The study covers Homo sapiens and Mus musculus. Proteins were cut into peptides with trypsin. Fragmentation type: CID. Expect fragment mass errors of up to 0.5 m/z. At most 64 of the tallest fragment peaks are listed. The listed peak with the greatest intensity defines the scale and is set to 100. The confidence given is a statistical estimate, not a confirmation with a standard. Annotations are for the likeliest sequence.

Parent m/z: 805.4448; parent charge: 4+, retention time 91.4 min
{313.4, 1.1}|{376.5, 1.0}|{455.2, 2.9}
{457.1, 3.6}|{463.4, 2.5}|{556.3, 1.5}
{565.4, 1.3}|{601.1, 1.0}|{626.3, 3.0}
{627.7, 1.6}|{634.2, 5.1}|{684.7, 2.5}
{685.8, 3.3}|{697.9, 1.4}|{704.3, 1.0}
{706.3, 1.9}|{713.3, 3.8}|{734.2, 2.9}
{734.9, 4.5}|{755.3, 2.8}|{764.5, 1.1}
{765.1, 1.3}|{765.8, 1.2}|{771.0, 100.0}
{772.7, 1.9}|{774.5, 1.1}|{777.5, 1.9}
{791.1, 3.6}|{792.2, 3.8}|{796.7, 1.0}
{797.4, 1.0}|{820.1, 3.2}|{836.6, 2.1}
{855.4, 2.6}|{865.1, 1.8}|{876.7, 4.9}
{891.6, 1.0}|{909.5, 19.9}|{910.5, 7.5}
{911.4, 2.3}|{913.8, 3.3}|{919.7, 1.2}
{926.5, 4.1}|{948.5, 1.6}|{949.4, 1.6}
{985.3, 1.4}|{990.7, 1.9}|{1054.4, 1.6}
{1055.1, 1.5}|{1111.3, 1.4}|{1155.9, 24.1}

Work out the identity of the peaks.
455.2 -> y6^2+; 457.1 -> b2; 463.4 -> y2; 626.3 -> y3; 684.7 -> b11^2+; 713.3 -> y4; 755.3 -> y9^2+; 771.0 -> b17^3+; 791.1 -> b13^2+; 820.1 -> y10^2+; 855.4 -> b14^2+; 876.7 -> y11^2+; 909.5 -> y6; 910.5 -> y6 13C; 926.5 -> y12^2+; 1155.9 -> b17^2+

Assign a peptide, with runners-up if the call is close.
(+229.16)-QVPEGGSQVQEVLEDQK(+229.16)PVSYSK(+229.16) 0.99

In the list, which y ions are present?
y2, y3, y4, y6, y9, y10, y11 and y12.

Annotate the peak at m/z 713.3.
m/z 713.3 is y4: the last 4 residues (SYSK), charge 1+.

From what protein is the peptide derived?
NADH dehydrogenase (Ubiquinone) flavoprotein 3 (Ndufv3, Q91WP8, Mus musculus), residues 356 to 378.